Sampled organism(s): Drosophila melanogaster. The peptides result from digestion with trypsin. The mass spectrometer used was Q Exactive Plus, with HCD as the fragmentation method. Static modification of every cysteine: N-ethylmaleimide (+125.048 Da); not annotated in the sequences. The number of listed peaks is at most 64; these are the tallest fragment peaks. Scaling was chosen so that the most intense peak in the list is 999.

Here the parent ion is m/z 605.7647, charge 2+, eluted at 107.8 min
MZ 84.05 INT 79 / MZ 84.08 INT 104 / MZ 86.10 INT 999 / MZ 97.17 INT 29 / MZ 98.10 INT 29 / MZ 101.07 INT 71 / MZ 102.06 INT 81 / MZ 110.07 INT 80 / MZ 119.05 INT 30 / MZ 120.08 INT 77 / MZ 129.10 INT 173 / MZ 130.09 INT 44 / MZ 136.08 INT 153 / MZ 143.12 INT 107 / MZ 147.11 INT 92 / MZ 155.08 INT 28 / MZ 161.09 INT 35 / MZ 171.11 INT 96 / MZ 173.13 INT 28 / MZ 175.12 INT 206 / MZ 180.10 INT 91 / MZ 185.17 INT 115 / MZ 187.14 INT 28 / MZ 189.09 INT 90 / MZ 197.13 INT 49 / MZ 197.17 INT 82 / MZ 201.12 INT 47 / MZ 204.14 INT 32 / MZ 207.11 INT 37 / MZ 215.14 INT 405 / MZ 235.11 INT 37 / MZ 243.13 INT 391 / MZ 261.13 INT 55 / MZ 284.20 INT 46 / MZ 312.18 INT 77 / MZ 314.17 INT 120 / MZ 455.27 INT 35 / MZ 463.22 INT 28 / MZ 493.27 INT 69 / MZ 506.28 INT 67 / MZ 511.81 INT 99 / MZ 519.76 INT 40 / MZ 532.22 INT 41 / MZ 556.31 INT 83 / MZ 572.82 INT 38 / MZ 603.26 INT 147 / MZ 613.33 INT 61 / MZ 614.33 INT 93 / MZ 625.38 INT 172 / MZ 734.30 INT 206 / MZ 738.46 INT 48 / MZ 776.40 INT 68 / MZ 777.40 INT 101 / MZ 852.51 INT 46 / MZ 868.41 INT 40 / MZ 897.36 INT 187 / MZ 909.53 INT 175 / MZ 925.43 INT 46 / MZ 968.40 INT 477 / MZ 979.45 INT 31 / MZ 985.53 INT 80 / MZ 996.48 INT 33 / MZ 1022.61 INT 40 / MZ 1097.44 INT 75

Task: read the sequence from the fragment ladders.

The precursor appears at m/z 605.7647 with charge 2+; its neutral mass is 1209.515 Da.

Series: y; read from: C-terminus; start: water plus a proton (19.018):
y1 175.12: +156.10 = R
y3 532.22: +357.10 = possibly C(+125.05) + E (order not shown)
y4 603.26: +71.04 = A
y5 734.30: +131.04 = M
y6 897.36: +163.06 = Y
y7 968.40: +71.04 = A
y8 1097.44: +129.04 = E
How far from the last y ion to MH+? 113.08 = L/I

The b ions, taken from the N-terminus, build up from a proton (1.007):
b2 243.13: +242.12 = possibly E + L/I, or K + N (order not shown)
b3 314.17: +71.04 = A

Partial sequence: LEAYMA[357.10 Da]R. Leu and Ile weigh the same, so both are written L.

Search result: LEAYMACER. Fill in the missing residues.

C[Nethylmaleimide]E accounts for the 357.10 gap (calc. 357.099).
Calculated mass 1209.516 Da; observed 1209.515 Da.

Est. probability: 99%
Fragment matches:
- imm E-18, 84.05
- imm L/I, 86.10
- imm E, 102.06
- imm Y, 136.08
- y1, 175.12
- int AY-28, 207.11
- a2, 215.14
- int AY, 235.11
- b2, 243.13
- b3, 314.17
- y3, 532.22
- y4, 603.26
- y5, 734.30
- y6, 897.36
- y7, 968.40
- y8, 1097.44